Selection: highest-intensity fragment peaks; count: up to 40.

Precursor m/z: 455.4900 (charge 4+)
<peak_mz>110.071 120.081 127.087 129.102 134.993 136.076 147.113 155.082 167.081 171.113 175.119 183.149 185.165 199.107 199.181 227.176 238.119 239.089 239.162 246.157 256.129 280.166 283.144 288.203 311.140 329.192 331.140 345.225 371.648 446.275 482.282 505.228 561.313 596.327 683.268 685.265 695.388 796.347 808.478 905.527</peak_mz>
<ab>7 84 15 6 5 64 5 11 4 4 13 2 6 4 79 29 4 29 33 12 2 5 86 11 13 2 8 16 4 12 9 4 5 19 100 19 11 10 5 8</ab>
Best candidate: FYGPTNFSPIVNHVAR
Est. probability: 99%
Mass error: +5.3 ppm; Share of listed intensity explained: 51%; Cleavages seen: 9 of 15; Measured neutral mass: 1817.931 Da; Order not fixed by the main ion series: F1-Y2, G3-S8
Identified fragments: 110.071: imm. H | 120.081: imm. F | 127.087: internal GP-CO | 136.076: imm. Y | 155.082: internal GP | 171.113: internal VA | 175.119: y1 | 199.107: internal PT | 238.119: internal GPT-H2O | 246.157: y2 | 256.129: internal GPT | 283.144: a2 | 311.140: b2 | 345.225: y3 | 482.282: y4 | 561.313: y10-H2O^2 | 596.327: y5 | 695.388: y6 | 808.478: y7 | 905.527: y8

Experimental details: organism=Homo sapiens. Digested with trypsin. Fragmentation was carried out by HCD.